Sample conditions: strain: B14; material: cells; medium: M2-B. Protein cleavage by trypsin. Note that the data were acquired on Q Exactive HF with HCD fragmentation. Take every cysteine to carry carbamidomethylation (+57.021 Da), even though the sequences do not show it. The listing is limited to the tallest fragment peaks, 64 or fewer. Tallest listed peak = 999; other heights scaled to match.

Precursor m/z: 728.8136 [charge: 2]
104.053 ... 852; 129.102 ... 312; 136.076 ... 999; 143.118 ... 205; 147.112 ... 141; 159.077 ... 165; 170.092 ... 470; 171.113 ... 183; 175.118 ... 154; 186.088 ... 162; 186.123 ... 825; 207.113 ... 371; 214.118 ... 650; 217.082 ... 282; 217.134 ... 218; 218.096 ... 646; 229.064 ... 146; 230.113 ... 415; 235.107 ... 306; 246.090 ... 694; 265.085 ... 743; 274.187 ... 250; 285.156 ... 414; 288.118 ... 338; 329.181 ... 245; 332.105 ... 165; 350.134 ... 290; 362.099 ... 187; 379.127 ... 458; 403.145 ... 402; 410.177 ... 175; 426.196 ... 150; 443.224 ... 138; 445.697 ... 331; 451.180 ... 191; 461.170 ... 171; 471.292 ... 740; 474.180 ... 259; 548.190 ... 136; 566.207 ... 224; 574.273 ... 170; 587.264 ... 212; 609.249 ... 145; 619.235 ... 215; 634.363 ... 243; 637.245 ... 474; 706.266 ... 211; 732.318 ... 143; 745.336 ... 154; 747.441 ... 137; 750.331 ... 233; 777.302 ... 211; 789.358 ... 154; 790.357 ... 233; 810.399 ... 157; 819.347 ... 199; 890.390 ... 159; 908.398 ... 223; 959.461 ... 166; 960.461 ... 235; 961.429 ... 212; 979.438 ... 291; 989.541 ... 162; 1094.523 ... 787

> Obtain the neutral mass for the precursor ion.
1455.613 Da, where the mass equals 2 times (m/z − 1.00728).

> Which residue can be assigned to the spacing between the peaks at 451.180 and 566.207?
For a gap of 115.027, the match is aspartate (D), with residue mass 115.027.

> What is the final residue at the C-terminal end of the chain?
That is aspartate (D).

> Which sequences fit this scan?
* YADTDAISAAVNMD (almost certain, 99%)

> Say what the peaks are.
104.053: imm(M) | 136.076: imm(Y) | 207.113: a2 | 230.113: internal SAA | 235.107: b2 | 265.085: y2 | 285.156: internal AVN | 288.118: internal ADT | 329.181: internal SAAV | 332.105: internal DTD | 350.134: b3 | 362.099: y3-NH3 | 379.127: y3 | 403.145: internal ADTD | 451.180: b4 | 461.170: y4-NH3 | 566.207: b5 | 609.249: a6 | 619.235: b6-H2O | 637.245: b6 | 732.318: b7-H2O | 750.331: b7 | 819.347: b8-H2O | 890.390: b9-H2O | 908.398: b9 | 961.429: b10-H2O | 979.438: b10